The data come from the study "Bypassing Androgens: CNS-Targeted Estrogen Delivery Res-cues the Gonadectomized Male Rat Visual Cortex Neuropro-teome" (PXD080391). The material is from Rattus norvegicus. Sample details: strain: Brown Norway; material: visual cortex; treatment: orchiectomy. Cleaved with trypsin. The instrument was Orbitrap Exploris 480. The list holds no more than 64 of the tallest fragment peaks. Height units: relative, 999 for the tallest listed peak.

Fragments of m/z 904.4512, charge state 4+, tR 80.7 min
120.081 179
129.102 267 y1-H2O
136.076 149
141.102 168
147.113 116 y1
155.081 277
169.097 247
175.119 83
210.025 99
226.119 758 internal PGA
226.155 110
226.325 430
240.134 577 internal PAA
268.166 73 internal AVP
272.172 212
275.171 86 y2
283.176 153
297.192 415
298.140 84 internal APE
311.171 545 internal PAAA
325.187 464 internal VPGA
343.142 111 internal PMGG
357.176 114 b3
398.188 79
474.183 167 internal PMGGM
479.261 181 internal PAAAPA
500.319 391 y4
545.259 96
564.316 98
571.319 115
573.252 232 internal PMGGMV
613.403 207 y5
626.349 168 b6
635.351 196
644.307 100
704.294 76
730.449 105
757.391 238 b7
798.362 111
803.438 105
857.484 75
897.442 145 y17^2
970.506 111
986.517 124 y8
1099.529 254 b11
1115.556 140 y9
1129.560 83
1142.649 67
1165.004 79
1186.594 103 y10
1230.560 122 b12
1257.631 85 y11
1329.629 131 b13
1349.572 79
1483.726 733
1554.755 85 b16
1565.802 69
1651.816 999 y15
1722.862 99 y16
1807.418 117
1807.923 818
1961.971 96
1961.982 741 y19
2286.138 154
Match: IQDVGLMPMGGMVPGAVPAAAPAPEAAEEEDLPKQK (confidence 99%)
Modifications: none
Elemental formula: C157H256N40O51S3
Intensity explained: 56%
Bond coverage: 19 of 35
Protein match: Large ribosomal subunit protein bL12m (Mrpl12, D3ZXF9)
Taxon: Rattus norvegicus
Neutral mass: 3613.776 Da
Order not fixed by the main ion series: I1-D3, V4-L6, P8-G11, P14-A16, P18-A19, P22-E25, E29-D31, P33-K34